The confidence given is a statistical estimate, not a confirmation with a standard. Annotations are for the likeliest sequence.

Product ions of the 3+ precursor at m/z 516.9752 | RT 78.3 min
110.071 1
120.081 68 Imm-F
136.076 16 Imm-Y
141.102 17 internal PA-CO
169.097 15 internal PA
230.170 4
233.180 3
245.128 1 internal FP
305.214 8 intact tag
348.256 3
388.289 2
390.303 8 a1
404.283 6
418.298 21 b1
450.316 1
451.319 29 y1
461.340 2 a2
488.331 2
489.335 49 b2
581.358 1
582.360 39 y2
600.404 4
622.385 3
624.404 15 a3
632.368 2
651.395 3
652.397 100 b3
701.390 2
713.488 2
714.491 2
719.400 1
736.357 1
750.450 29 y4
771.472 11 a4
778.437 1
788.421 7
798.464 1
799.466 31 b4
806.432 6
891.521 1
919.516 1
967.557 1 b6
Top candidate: [+304.2071]-IAYFPAMK[+304.2071] 0.99
Modified residues: a TMTpro tag on the N-terminus and a TMTpro tag on K8
Chemical formula: C62[13C]14H119N11[15N]4O16S
Calculated monoisotopic mass: 1547.9031 Da
Intensity explained: 88%
Cleavages seen: 6 of 7
Protein: Nck-associated protein 1 (Nckap1, P55161)
Position in protein: 805-812
Order not shown by the fragments: P5-A6

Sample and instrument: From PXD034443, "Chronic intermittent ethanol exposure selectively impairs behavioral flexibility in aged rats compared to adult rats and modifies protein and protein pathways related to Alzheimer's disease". The sample comes from Rattus norvegicus. Sample details: material: hippocampus; time: aged (70 weeks old at start); tmt mix: ethanol gavage and water gavage rats; fraction: 23. Proteins were cut into peptides with trypsin. Spectra were acquired on Q Exactive HF.